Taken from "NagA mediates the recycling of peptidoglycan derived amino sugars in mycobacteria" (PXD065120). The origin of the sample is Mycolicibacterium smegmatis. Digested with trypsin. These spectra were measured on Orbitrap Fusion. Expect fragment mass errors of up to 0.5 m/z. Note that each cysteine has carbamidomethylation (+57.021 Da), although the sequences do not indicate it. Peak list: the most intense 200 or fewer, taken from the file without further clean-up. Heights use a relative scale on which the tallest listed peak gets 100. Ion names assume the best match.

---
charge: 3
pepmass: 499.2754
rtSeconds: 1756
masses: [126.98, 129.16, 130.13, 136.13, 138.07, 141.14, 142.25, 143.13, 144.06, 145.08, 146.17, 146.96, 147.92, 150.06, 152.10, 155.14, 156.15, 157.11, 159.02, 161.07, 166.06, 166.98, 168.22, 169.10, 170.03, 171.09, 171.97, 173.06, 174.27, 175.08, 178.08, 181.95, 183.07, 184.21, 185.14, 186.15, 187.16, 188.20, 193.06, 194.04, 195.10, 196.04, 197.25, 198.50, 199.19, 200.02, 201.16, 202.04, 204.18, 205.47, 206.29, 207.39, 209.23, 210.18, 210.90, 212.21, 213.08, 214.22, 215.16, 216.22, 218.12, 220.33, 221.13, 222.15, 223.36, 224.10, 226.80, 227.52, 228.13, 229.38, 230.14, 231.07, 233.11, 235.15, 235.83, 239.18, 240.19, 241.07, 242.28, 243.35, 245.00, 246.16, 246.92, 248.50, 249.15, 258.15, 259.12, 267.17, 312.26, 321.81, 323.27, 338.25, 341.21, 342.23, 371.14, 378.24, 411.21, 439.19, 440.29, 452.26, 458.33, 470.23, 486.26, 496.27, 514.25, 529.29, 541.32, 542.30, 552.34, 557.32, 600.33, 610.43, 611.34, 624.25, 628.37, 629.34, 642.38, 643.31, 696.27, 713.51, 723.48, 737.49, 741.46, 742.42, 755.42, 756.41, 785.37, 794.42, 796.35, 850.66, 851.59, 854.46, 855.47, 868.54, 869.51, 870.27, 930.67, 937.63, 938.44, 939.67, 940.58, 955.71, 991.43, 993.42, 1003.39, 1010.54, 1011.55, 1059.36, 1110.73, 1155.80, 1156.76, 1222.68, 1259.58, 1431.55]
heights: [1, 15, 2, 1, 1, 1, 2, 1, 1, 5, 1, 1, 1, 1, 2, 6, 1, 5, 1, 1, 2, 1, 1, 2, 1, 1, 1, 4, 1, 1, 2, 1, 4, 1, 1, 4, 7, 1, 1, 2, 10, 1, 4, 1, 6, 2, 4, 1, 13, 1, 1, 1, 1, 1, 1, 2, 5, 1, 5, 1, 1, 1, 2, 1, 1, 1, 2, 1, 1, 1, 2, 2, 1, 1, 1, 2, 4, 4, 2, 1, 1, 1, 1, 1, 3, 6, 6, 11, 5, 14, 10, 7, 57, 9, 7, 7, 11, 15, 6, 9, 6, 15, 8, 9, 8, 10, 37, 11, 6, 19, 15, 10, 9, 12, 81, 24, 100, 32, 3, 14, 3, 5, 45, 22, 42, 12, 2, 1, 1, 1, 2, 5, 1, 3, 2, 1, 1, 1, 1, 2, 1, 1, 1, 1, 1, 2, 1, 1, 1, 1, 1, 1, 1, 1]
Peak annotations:
204.18,y2 +GK
341.21,y3 +H
470.23,y4 +E
541.32,y5 +A
642.38,y6 +T
321.81,y6 2+
755.42,y7 +I
378.24,y7 2+
868.54,y8 +I
258.15,b2 +KE
486.26,b4 +EV
557.32,b5 +A
628.37,b6 +A
741.46,b7 +I
854.46,b8 +I
514.25,b10 2+ +TA
129.16,y1-H2O
186.15,y2-H2O
187.16,y2-NH3
323.27,y3-H2O
452.26,y4-H2O
624.25,y6-H2O
737.49,y7-H2O
240.19,b2-H2O
610.43,b6-H2O
723.48,b7-H2O
230.14,a2
458.33,a4
529.29,a5
600.33,a6
542.30,y5 13C
629.34,b6 13C
643.31,y6 13C
742.42,b7 13C
756.41,y7 13C
855.47,b8 13C
869.51,y8 13C
First choice: KEEVAAIITAEHGK [confident, 99%]
Mods: none
Elemental formula: C65H110N18O22
Precursor error: +0.1 ppm
Matched intensity: 73%
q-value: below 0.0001
Precursor neutral mass: 1494.804 Da
Order not fixed by the main ion series: K1-E2, E3-V4, G13-K14